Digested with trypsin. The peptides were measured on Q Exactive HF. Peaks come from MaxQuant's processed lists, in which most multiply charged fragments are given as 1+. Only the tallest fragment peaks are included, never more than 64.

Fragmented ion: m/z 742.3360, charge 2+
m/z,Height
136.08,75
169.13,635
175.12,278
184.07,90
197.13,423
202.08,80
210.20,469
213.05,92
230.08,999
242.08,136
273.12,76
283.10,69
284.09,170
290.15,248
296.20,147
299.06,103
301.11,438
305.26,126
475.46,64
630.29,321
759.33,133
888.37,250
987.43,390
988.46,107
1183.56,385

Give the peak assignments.
m/z 169.13: int PV-CO
m/z 175.12: y1
m/z 197.13: int PV
m/z 202.08: a2
m/z 213.05: b2-NH3
m/z 230.08: b2
m/z 273.12: a3
m/z 283.10: b3-H2O
m/z 284.09: b3-NH3
m/z 290.15: y2
m/z 296.20: int PVV
m/z 301.11: b3
m/z 630.29: y5
m/z 759.33: y6
m/z 888.37: y7
m/z 987.43: y8
m/z 1183.56: y10

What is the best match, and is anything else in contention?
NDAPVVEEPQDDR [confident]

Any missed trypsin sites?
The peptide contains none.

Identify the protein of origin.
Small ribosomal subunit protein uS3 (rpsC, Q0K625), residues 211 to 223.

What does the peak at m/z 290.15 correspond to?
The peak at m/z 290.15 is the ion y2, which here means the last 2 residues (DR), charge 1+.